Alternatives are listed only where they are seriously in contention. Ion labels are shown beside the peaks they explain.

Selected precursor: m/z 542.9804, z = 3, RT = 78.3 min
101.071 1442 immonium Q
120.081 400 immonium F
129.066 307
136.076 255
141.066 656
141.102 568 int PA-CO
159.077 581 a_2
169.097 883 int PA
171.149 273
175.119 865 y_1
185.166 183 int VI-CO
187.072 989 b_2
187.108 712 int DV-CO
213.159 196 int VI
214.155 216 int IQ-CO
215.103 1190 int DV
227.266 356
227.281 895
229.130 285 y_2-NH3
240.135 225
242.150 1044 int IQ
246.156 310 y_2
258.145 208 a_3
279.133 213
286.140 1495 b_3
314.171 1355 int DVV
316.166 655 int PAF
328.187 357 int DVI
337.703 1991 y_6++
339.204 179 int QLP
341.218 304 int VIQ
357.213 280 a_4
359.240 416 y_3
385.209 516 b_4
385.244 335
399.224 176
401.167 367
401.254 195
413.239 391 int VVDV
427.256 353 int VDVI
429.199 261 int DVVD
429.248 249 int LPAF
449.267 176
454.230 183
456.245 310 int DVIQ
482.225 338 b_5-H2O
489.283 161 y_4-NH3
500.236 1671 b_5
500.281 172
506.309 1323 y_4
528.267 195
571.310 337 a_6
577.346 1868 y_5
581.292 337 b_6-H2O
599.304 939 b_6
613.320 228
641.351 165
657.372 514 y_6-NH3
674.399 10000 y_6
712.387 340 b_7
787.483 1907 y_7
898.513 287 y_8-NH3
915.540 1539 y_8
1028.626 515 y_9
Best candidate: ADVVDVIQLPAFLAR - 0.99
Modified residues: none
Monoisotopic mass: 1625.9141 Da
Error: +3.2 ppm
Share of listed intensity explained: 88%
Backbone bonds with an ion: 13 of 14
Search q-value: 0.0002
Observed mass: 1625.919 Da
Specificity: one end was not made by the enzyme
Residues whose order the peaks leave open: A1-D2

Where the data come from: Proteins were digested with trypsin. Tandem mass spectra were obtained by HCD.